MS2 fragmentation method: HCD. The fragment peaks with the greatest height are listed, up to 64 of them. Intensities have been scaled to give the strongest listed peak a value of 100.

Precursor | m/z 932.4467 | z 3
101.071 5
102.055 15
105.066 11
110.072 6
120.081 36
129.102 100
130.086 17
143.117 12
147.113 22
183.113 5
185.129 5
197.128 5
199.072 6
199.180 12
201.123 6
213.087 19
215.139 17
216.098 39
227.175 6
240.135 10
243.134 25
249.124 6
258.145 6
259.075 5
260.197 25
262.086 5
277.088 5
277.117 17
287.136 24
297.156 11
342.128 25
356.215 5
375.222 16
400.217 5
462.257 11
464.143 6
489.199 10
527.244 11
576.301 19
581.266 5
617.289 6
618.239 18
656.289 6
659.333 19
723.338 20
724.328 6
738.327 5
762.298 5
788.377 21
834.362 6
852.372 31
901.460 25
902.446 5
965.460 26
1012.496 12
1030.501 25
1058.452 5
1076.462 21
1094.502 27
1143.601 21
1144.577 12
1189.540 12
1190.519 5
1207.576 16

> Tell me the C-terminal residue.
Lysine, written K.

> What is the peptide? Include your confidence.
#1 GEKPDEFESGISQALLELEM[Oxidation]NSDLK | 99%

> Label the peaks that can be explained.
101.071 immonium Q
102.055 immonium E
120.081 immonium F
129.102 y1-H2O
130.086 y1-NH3
147.113 y1
240.135 internal SGI-H2O
258.145 internal SGI
260.197 y2
287.136 internal SQA
297.156 b3-H2O
342.128 internal PDE
375.222 y3
400.217 internal ISQA
462.257 y4
464.143 internal M[Oxidation]NSD
489.199 internal PDEF
527.244 b5
576.301 y5
618.239 internal PDEFE
656.289 b6
659.333 y6-CH4SO
723.338 y6
738.327 b14++
788.377 y7-CH4SO
834.362 y7-H2O
852.372 y7
901.460 y8-CH4SO
965.460 y8
1030.501 y9-CH4SO
1058.452 b10-H2O
1076.462 b10
1094.502 y9
1189.540 b11
1207.576 y10

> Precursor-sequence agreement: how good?
The calculated m/z equals 932.4479; accordingly, the error equals -1.3 ppm.

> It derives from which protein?
Small ribosomal subunit protein eS7 (RPS7, P62081), residues 13 to 37.

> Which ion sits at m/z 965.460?
m/z: 965.460 | Ion: y8 | Description: the last 8 residues (LEMNSDLK), charge 1+